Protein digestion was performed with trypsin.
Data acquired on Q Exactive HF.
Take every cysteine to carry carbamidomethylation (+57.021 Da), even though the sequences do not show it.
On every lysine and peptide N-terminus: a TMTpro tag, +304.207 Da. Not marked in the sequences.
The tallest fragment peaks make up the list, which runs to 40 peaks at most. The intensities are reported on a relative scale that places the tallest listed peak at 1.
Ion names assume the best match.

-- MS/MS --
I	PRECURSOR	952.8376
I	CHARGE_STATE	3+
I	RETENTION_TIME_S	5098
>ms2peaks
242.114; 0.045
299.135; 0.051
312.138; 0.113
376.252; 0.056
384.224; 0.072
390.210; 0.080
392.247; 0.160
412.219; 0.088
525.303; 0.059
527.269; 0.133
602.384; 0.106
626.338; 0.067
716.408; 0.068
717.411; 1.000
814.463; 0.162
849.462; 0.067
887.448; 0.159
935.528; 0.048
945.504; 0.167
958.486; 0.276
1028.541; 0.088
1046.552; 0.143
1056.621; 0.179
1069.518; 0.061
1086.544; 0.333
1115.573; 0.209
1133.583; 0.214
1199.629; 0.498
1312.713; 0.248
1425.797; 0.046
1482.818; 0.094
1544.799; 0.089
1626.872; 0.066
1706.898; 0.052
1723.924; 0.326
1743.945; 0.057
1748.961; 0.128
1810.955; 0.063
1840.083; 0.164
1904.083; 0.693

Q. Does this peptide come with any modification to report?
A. No, none.

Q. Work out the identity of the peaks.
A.
390.21 y3 +SQR
527.27 y4 +H
626.34 y5 +V
887.45 y7 +NF
958.49 y8 +A
1086.54 y9 +Q
1199.63 y10 +L
1312.71 y11 +I
1425.80 y12 +L
1482.82 y13 +G
1626.87 y15 +GS
1723.92 y16 +P
1810.96 y17 +S
392.25 b1 +S
602.38 b3 +PL
717.41 b4 +D
814.46 b5 +P
945.50 b6 +M
1046.55 b7 +T
1133.58 b8 +S
1544.80 b13
1069.52 y9-NH3
1706.90 y16-NH3
1028.54 b7-H2O
1115.57 b8-H2O
242.11 internal SPG
299.14 internal PGSG
412.22 internal PGSGL
525.30 internal PGSGLI

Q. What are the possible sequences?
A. SPLDPMTSPGSGLILQANFVHSQR (0.99)

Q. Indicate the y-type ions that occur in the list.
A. y3, y4, y5, y7, y8, y9, y10, y11, y12, y13, y15, y16 and y17.

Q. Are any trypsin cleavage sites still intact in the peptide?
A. Zero missed sites.

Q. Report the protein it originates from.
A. 3',5'-cyclic-AMP phosphodiesterase 4D (Pde4d, P14270), residues 159 to 182 (not unique: other genes encoding it, 1).

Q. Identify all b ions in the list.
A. b1, b3, b4, b5, b6, b7, b8 and b13.